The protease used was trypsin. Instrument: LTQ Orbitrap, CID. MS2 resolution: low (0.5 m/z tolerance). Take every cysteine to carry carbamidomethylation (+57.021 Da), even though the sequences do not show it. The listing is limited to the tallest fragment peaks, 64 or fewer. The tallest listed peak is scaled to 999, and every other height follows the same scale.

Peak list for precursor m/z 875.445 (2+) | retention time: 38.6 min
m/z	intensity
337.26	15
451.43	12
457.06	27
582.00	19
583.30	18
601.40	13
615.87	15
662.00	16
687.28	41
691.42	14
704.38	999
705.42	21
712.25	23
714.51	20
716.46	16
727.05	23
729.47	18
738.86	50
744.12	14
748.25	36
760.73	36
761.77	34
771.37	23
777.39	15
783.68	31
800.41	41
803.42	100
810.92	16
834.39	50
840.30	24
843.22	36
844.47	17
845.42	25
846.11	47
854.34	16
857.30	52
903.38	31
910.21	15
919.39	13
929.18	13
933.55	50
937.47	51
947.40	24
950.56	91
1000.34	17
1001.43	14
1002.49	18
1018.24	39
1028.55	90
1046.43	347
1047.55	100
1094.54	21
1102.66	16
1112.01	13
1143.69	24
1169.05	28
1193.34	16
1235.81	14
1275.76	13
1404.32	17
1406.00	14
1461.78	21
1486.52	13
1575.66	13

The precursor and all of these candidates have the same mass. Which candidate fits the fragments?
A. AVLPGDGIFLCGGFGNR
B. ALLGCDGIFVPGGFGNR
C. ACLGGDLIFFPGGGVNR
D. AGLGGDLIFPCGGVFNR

Choice B, ALLGCDGIFVPGGFGNR. Matched fragment ions of the b and y series: 5 for A, 15 for B, 10 for C and 6 for D.

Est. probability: 0.99
Assigned peaks: y7 at 704.38 | y7 isotope at 705.42 | y14++ at 727.05 | y15++ at 783.68 | b8 at 800.41 | y8 at 803.42 | y9-NH3 at 933.55 | b9 at 947.40 | y9 at 950.56 | b10-H2O at 1028.55 | b10 at 1046.43 | b10 isotope at 1047.55 | b11 at 1143.69 | b15 at 1461.78